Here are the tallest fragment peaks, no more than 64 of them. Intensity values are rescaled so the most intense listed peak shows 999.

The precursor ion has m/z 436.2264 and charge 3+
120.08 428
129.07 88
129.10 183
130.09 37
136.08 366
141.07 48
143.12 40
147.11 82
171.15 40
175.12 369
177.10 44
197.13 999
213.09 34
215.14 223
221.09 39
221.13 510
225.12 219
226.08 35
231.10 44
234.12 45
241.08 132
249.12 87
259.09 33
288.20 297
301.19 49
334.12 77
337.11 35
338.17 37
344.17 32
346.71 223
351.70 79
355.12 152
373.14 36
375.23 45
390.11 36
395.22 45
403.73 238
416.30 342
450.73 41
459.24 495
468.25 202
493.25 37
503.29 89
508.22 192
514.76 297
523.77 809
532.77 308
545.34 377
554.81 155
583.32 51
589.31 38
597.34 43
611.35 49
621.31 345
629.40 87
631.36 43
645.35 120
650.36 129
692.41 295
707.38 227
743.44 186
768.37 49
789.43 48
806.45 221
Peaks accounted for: {"y1": 175.12, "y2": 288.20, "y3": 416.30, "y4": 545.34, "y5": 692.41, "y5^2": 346.71, "y6": 806.45, "y6^2": 403.73, "y7^2": 468.25, "y8^2": 532.77, "y9^2": 589.31, "y6-NH3": 789.43, "y6-NH3^2": 395.22, "y7-H2O^2": 459.24, "y8-H2O^2": 523.77, "b2-H2O": 225.12, "a2": 215.14, "internal EE-CO": 231.10, "internal EE-H2O": 241.08, "internal EE": 259.09, "F immonium": 120.08}
Proposed sequence: ELEENFEKLR
How sure: very strong
Chemical formula: C57H91N15O20 | Theoretical neutral mass: 1305.6565 Da | Mass error: +0.7 ppm | Intensity explained: 50% | Protein match: Microtubule-associated tumor suppressor candidate 2 (MTUS2, Q5JR59) | Position in protein: 1180-1189 | Measured neutral mass: 1305.657 Da | Residues the ladder does not order: none

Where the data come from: The sample derives from Homo sapiens. Digestion was done with trypsin. For these spectra the fragmentation method was HCD.